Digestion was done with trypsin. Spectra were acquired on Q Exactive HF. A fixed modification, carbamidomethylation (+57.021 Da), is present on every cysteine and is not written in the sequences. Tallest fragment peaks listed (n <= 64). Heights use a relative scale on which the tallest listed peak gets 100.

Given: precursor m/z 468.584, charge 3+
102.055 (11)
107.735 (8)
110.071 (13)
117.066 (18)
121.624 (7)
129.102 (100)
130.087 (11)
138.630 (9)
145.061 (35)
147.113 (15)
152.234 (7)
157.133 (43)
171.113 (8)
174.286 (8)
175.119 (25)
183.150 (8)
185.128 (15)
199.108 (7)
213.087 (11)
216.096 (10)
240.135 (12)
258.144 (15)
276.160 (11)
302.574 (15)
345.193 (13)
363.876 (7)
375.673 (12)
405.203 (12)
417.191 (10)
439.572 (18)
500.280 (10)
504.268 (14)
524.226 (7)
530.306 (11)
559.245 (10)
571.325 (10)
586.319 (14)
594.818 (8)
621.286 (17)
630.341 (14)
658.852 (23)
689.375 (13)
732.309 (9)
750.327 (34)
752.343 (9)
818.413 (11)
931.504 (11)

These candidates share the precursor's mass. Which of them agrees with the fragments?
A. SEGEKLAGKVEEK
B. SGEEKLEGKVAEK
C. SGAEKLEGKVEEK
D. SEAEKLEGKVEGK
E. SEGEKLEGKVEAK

Final answer: C, SGAEKLEGKVEEK.

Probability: 0.99
Peak labels:
147.113,y1
276.160,y2
405.203,y3
504.268,y4
689.375,y6
345.193,y6(2+)
818.413,y7
931.504,y8
530.306,y9(2+)
594.818,y10(2+)
630.341,y11(2+)
658.852,y12(2+)
439.572,y12(3+)
145.061,b2
216.096,b3
586.319,b6
500.280,b10(2+)
129.102,y1-H2O
130.087,y1-NH3
258.144,y2-H2O
117.066,a2
102.055,imm. E